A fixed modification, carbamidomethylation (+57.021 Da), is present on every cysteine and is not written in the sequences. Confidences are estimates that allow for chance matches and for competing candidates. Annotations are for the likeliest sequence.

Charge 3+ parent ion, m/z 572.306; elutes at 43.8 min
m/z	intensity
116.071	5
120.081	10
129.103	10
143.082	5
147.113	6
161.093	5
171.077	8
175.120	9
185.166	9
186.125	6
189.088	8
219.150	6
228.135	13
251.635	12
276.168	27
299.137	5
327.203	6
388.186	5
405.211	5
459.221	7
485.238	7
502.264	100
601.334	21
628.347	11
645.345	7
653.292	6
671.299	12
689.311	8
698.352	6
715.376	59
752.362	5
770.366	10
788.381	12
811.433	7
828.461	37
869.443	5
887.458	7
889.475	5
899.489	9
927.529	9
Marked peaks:
y1 +R	175.120
y2 +T	276.168
y3 +E	405.211
y4 +P	502.264
y4++	251.635
y5 +V	601.334
y6 +N	715.376
y7 +L	828.461
y8 +V	927.529
b2 +ST	189.088
b4 +QA	388.186
b5 +A	459.221
b7 +TQ(+0.98)	689.311
b8 +V	788.381
b9 +V	887.458
y4-NH3	485.238
y6-NH3	698.352
y7-NH3	811.433
b2-H2O	171.077
b3-H2O	299.137
b7-H2O	671.299
b8-H2O	770.366
b9-H2O	869.443
a2	161.093
internal AA	143.082
internal LN	228.135
internal VLN	327.203
ID: STQAATQ(+0.98)VVLNVPETR (99%)
Modifications: deamidation on Q7; Calculated monoisotopic mass: 1713.8897 Da; Intensity explained: 81%; Bonds covered: 12 of 15; Protein: Mitochondrial-processing peptidase subunit beta (PMPCB, O75439); Protein positions: 44-59

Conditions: The sample was taken from Homo sapiens. The sample was digested using trypsin. Fragmentation was carried out by HCD.